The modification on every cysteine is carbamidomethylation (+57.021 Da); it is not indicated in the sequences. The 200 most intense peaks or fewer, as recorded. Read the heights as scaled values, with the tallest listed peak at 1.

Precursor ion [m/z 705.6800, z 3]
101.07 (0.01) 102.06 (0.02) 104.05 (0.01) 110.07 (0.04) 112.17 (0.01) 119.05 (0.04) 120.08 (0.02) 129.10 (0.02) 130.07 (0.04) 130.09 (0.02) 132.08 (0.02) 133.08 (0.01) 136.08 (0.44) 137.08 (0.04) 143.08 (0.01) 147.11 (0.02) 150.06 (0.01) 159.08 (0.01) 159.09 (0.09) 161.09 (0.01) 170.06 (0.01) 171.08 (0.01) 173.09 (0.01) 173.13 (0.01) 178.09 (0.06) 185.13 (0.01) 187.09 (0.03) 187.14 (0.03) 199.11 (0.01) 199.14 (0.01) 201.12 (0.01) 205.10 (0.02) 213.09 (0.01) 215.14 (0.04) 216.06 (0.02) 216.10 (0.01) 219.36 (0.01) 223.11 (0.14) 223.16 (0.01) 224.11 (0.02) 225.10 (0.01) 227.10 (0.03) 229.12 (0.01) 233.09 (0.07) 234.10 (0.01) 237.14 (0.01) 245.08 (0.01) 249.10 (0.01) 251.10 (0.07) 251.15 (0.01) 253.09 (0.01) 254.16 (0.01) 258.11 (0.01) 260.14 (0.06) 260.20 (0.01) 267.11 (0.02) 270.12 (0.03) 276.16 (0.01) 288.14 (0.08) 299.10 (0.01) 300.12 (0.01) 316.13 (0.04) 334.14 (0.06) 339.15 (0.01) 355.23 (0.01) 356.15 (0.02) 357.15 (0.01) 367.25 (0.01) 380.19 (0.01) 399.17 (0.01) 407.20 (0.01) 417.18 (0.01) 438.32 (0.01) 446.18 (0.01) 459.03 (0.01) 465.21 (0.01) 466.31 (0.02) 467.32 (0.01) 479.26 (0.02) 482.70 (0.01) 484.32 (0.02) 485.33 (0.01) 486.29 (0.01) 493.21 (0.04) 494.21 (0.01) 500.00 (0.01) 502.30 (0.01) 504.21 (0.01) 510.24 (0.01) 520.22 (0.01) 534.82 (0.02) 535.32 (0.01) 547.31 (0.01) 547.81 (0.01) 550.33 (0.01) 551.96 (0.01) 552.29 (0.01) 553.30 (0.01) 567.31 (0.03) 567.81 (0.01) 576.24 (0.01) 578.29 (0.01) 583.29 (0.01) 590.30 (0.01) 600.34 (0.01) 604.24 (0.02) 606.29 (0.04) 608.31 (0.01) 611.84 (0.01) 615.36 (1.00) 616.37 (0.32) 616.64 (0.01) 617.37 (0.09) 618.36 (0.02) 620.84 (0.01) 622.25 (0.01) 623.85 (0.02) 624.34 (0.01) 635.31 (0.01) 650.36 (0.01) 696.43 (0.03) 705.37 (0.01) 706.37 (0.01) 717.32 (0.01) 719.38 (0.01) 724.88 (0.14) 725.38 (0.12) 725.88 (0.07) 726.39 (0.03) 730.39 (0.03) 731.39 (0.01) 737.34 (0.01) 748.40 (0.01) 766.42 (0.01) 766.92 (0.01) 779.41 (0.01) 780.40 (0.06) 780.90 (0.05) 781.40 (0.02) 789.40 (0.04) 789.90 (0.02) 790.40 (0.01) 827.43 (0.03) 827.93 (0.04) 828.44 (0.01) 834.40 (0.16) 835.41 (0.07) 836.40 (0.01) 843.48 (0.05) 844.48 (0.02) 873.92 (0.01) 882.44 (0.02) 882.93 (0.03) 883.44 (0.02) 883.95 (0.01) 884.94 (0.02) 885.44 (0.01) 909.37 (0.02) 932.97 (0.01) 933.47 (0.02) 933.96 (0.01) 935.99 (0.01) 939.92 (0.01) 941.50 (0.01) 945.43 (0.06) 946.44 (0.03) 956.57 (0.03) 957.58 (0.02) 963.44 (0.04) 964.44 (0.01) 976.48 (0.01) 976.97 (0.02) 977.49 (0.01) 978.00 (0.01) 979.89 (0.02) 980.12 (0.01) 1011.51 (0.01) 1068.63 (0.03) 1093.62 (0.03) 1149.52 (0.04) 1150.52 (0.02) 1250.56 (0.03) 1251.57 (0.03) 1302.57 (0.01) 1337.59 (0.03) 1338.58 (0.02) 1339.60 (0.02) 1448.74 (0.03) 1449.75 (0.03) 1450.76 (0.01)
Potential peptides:
- YSTWEPEEHILDPRLVM | 0.99
Calculated monoisotopic mass: 2114.0143 Da
Explained intensity: 66%
Bonds covered: 12 of 16
Protein: Chromobox protein homolog 7 (CBX7, O95931)
Protein positions: 39-55
Residues whose order the peaks leave open: P6-E7, P13-V16
Identified fragments: y5 = 615.36, imm. Y = 136.08, y5 M+1 = 616.37, y12++ = 724.88, a2 = 223.11, y12++ M+1 = 725.38, imm. W = 159.09, y5 M+2 = 617.37, int. TW = 288.14, y12++ M+2 = 725.88, b2-H2O = 233.09, b2 = 251.10, y13-H2O++ = 780.40, int. TW-CO = 260.14, b3-H2O = 334.14, y7 = 843.48, y13-H2O++ M+1 = 780.90, int. PEEHI = 606.29, imm. Y M+1 = 137.08, int. PEEH = 493.21, int. WE = 316.13, y13++ = 789.40, imm. H = 110.07, y8 = 956.57, y14++ M+1 = 882.93, int. TW-H2O = 270.12, y9 = 1093.62, int. EP = 227.10, y6 = 730.39, y13-H2O++ M+2 = 781.40, y14++ M+2 = 883.44, y7 M+1 = 844.48, y14++ = 882.44, int. EPE = 356.15, y13++ M+1 = 789.90, int. PRLV = 466.31, int. EH = 267.11, int. HILD = 479.26, a2 M+1 = 224.11, y15++ M+1 = 933.47, imm. E = 102.06, y8 M+1 = 957.58, int. LD-CO = 201.12, y9++ = 547.31, int. PR = 254.16, y6 M+1 = 731.39, y16++ = 976.48, y13++ M+2 = 790.40, y10++ = 611.84, int. TWE = 417.18, int. LD = 229.12, y15++ = 932.97, y4-NH3++ = 251.15, b4-H2O = 520.22, int. EP-CO = 199.11, int. PEEH M+1 = 494.21, int. STWE = 504.21, y14-NH3++ = 873.92, int. EHI = 380.19, int. PEEHIL = 719.38, y9++ M+1 = 547.81, int. PRL = 367.25, int. DP = 213.09, int. PRLV M+1 = 467.32, imm. M = 104.05, b2-H2O M+1 = 234.10, int. EH-H2O = 249.10, int. TWE-H2O = 399.17, y1 = 150.06

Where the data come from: Source species: Homo sapiens. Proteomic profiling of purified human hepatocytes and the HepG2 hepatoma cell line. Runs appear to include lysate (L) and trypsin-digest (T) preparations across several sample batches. Sample conditions: method: Q Exactive, LC-MS/MS. Fragmentation used: HCD.